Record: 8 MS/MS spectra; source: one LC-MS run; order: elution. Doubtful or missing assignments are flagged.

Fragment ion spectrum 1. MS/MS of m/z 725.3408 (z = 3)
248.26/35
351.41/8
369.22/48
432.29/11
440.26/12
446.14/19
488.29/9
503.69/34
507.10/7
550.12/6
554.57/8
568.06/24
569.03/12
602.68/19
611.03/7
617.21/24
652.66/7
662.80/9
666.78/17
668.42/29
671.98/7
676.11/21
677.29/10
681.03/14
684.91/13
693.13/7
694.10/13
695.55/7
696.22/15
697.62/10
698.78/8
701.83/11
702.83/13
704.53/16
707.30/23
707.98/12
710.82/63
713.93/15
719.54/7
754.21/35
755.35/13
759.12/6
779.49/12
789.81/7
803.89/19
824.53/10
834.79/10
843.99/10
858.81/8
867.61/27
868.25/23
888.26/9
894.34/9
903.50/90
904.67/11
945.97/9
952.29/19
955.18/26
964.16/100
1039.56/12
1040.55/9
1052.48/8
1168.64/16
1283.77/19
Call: none found

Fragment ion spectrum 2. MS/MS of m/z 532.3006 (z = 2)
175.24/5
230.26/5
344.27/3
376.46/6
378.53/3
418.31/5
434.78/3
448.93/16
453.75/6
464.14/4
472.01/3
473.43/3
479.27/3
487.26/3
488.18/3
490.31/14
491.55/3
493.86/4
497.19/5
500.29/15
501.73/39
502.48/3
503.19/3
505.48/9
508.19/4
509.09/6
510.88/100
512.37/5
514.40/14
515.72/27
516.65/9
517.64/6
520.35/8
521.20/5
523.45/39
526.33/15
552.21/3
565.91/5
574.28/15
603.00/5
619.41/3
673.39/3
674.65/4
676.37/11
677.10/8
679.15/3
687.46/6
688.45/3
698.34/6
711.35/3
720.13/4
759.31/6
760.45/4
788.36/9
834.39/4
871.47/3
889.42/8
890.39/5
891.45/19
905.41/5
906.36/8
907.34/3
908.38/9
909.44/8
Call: (tmt)-NTELTTR (0.85)
Peak identities: 175.24: y1, 344.27: b1, 490.31: y4, 523.45: prec-H2O(2+), 574.28: b3, 619.41: y5, 687.46: b4, 688.45: b4 13C, 788.36: b5, 871.47: b6-H2O, 889.42: b6, 890.39: b6 13C

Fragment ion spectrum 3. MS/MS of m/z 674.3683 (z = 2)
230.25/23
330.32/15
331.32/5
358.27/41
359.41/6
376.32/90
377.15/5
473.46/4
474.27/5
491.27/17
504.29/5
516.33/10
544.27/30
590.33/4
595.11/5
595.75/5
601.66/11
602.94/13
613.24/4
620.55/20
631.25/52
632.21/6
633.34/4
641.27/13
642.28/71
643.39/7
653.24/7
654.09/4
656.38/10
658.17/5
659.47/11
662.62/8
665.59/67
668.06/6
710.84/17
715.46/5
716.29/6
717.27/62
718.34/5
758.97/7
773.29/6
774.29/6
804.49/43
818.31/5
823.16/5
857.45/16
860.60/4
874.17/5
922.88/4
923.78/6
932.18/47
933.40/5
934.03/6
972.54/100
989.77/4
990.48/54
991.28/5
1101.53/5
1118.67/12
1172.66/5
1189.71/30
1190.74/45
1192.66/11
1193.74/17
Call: (tmt)-QWSPEDK(tmt) (0.95)
Peak identities: 330.32: a1, 358.27: b1, 359.41: b1 13C, 376.32: y1, 377.15: y1 13C, 474.27: y2-NH3, 491.27: y2, 516.33: a2, 544.27: b2, 613.24: b3-H2O, 620.55: y3, 631.25: b3, 632.21: b3 13C, 665.59: prec-H2O(2+), 717.27: y4, 718.34: y4 13C, 804.49: y5, 857.45: b5, 972.54: b6, 990.48: y6, 991.28: y6 13C

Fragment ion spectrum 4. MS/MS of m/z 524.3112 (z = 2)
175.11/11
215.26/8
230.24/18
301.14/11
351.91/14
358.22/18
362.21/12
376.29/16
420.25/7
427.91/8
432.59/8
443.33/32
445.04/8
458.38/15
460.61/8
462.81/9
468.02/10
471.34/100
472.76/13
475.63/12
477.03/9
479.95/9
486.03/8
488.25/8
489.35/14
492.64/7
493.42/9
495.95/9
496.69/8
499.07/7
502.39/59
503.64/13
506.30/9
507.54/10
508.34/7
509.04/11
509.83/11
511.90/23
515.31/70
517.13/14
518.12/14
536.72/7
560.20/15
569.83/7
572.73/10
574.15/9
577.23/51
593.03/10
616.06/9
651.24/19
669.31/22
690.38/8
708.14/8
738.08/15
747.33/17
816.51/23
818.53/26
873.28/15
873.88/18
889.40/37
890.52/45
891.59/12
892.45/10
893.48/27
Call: no reliable match

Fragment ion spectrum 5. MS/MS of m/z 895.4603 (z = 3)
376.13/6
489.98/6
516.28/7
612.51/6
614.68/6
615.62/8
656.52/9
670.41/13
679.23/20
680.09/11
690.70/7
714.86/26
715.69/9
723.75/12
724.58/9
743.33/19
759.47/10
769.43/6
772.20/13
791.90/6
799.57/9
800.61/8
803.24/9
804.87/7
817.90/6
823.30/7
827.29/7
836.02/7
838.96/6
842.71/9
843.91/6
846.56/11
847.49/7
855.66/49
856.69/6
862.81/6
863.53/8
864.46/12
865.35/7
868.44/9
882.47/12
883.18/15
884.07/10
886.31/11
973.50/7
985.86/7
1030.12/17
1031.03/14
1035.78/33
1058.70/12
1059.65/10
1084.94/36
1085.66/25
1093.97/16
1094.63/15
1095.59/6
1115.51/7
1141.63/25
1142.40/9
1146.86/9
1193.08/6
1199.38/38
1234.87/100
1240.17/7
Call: no confident match

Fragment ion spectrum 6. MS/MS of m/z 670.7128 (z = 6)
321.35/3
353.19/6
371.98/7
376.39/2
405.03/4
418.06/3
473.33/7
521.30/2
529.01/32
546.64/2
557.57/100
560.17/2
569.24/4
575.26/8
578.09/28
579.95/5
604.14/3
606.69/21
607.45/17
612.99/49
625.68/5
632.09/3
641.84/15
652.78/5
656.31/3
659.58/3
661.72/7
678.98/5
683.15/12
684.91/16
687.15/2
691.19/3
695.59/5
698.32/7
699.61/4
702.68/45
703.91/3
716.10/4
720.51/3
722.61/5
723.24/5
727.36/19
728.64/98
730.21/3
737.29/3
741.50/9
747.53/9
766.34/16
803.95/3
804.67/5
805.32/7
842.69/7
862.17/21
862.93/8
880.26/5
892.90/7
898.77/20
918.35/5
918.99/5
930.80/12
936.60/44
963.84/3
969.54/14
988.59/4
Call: no reliable match

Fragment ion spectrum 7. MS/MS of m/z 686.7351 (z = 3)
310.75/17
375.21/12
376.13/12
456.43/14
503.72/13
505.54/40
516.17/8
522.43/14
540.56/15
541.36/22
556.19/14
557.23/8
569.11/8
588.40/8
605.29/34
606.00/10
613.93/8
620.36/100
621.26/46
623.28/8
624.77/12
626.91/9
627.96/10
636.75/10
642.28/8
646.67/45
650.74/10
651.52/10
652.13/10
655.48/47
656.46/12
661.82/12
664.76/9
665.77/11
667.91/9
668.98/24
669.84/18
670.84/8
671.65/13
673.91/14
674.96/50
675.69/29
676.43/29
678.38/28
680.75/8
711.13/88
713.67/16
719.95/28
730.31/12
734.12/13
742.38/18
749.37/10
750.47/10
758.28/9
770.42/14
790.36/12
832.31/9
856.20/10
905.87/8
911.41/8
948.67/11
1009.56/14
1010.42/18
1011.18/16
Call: (tmt)-LLLPEDVAQTEPFK(tmt) (0.75)
Peak identities: 456.43: b2, 505.54: b7(2+), 605.29: b9(2+), 620.36: y3, 621.26: y3 13C, 623.28: y9-H2O(2+), 646.67: b10-H2O(2+), 655.48: b10(2+), 711.13: b11-H2O(2+), 719.95: b11(2+), 749.37: y4, 1009.56: b7

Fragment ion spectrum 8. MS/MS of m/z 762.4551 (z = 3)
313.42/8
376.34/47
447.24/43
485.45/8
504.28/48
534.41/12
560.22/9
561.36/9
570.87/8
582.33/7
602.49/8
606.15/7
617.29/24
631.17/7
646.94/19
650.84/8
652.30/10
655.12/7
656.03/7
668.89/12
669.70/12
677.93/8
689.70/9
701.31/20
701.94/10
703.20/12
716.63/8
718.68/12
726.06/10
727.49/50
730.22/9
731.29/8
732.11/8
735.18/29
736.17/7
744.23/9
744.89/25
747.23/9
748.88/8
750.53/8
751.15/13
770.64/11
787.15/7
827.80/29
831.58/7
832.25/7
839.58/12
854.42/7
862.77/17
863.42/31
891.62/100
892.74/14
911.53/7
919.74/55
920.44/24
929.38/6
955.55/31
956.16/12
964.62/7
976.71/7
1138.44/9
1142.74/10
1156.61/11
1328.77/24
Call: (tmt)-GVDSIGPIVSSLVSQLGAK(tmt) (0.90)
Peak identities: 376.34: y1, 447.24: y2, 504.28: y3, 534.41: b9(2+), 560.22: a4, 617.29: y4, 668.89: b12-H2O(2+), 677.93: b12(2+), 701.31: b5, 727.49: b13(2+), 891.62: b16(2+), 919.74: b17(2+), 955.55: b18(2+)

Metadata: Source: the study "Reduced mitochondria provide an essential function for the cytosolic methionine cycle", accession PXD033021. The sample originates from Paratrimastix pyriformis. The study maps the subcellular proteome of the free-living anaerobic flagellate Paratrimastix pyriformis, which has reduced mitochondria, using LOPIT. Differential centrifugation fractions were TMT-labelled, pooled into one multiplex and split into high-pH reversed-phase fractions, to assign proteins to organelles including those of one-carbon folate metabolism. Conditions of this sample: material: cells; tmt channels: differential centrifugation subcellular fractions (LOPIT). Peptides were generated by digestion with trypsin. Run on Orbitrap Fusion, fragmented with CID. MS2 resolution: low (0.5 m/z tolerance).